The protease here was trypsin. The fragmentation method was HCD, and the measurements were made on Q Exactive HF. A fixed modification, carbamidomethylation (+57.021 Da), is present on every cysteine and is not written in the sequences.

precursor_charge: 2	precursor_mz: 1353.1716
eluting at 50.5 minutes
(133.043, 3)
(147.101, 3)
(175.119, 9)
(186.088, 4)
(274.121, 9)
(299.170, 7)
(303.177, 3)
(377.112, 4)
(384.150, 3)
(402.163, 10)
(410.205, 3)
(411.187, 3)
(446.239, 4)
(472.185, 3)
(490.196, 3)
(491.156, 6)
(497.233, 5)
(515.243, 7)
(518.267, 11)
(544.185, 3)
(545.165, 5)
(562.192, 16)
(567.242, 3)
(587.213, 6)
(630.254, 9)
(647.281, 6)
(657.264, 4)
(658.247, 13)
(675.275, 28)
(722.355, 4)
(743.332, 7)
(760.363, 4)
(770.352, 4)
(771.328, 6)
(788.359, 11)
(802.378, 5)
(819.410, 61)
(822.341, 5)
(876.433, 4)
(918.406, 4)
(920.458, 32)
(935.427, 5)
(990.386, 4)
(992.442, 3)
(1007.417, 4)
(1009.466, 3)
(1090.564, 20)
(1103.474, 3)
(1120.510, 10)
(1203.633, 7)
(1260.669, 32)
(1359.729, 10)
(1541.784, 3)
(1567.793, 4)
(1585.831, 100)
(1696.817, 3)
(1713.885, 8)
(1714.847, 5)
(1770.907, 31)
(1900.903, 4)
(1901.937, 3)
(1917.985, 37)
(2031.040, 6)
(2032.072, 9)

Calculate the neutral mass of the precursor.
Evaluating 2 × (m/z − 1.00728) gives 2704.329 Da.

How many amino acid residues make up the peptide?
The peptide is 26 residues long.

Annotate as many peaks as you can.
175.119	y1 +R
303.177	y2 +Q
518.267	y5 +GGT
722.355	y7 +GF
819.410	y8 +P
920.458	y9 +T
1090.564	y11 +GI
1260.669	y13 +GL
1359.729	y14 +V
1585.831	y16 +PE
1713.885	y17 +Q
1770.907	y18 +G
1917.985	y19 +F
274.121	b2 +IC
490.196	b4 +SE
675.275	b6 +NA
788.359	b7 +I
935.427	b8 +F
992.442	b9 +G
1120.510	b10 +Q
802.378	y8-NH3
472.185	b4-H2O
587.213	b5-NH3
657.264	b6-H2O
658.247	b6-NH3
770.352	b7-H2O
771.328	b7-NH3
918.406	b8-NH3
1103.474	b10-NH3
647.281	a6
760.363	a7
186.088	int(NA)
299.170	int(NAI)
377.112	int(CSE)
402.163	int(SENA)
446.239	int(NAIF)
491.156	int(CSEN)
133.043	imm(C(cam))

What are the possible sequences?
ICSENAIFGQPEVGLGITPGFGGTQR [secure]

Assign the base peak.
Ion: y16. m/z: 1585.831. Corresponds to the last 16 residues (PEVGLGITPGFGGTQR), charge 1+.

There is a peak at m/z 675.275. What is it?
Identity of m/z 675.275: b6 - the first 6 residues (ICSENA), charge 1+.